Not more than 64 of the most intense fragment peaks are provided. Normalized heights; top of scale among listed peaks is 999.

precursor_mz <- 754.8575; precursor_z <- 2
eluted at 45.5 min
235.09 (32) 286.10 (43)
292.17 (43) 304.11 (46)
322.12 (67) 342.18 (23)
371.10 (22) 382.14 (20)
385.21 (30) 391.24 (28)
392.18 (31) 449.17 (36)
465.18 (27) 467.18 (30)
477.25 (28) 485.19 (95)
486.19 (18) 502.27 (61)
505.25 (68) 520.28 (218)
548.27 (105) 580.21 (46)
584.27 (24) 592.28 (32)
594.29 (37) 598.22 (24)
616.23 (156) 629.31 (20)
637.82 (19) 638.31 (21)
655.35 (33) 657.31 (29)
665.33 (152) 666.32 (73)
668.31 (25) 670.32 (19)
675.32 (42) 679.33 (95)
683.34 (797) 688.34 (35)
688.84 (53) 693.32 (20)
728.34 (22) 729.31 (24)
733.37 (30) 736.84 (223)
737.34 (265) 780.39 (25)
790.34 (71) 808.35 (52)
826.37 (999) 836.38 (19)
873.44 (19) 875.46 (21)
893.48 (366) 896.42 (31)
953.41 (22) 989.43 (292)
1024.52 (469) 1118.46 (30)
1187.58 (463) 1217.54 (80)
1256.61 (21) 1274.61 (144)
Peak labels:
| m/z | ion |
|---|---|
| 235.09 | y2 |
| 322.12 | y3 |
| 485.19 | y4 |
| 616.23 | y5 |
| 729.31 | y6 |
| 826.37 | y7 |
| 989.43 | y8 |
| 1118.46 | y9 |
| 1217.54 | y10 |
| 292.17 | b2 |
| 391.24 | b3 |
| 520.28 | b4 |
| 683.34 | b5 |
| 780.39 | b6 |
| 893.48 | b7 |
| 1024.52 | b8 |
| 1187.58 | b9 |
| 594.29 | b9++ |
| 1274.61 | b10 |
| 637.82 | b10++ |
| 688.34 | b11++ |
| 304.11 | y3-H2O |
| 467.18 | y4-H2O |
| 598.22 | y5-H2O |
| 808.35 | y7-H2O |
| 502.27 | b4-H2O |
| 665.33 | b5-H2O |
| 875.46 | b7-H2O |
| 1256.61 | b10-H2O |
| 679.33 | b11-H2O++ |
| 655.35 | a5 |
| 342.18 | int. PIM |
| 382.14 | int. MYS |
| 392.18 | int. VEY |
| 505.25 | int. YPIM |
| 592.28 | int. PIMYS |
| 688.84 | b11++ 13C |
Top candidate: YKVEYPIMYSTD
Probability correct: 90%
Mods: none
Formula: C70H101N13O22S
Theoretical neutral mass: 1507.6905 Da
Precursor error: +6.6 ppm
Share of listed intensity explained: 80%
Backbone bonds with an ion: 10 of 11
From protein: Glutathione S-transferase 3, mitochondrial (MGST3, O14880)
Residues: 36-47
Protein's organism: Homo sapiens
Precursor neutral mass: 1507.700 Da
Cleavage: one end was not made by the enzyme
Order taken from the database: Y1-K2

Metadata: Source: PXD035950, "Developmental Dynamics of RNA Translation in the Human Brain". The sample was taken from Homo sapiens. Conditions of this sample: material: cerebral cortex; time: adult. The protease here was trypsin. Mass spectrometer: LTQ Orbitrap Velos. Fragmentation method: CID.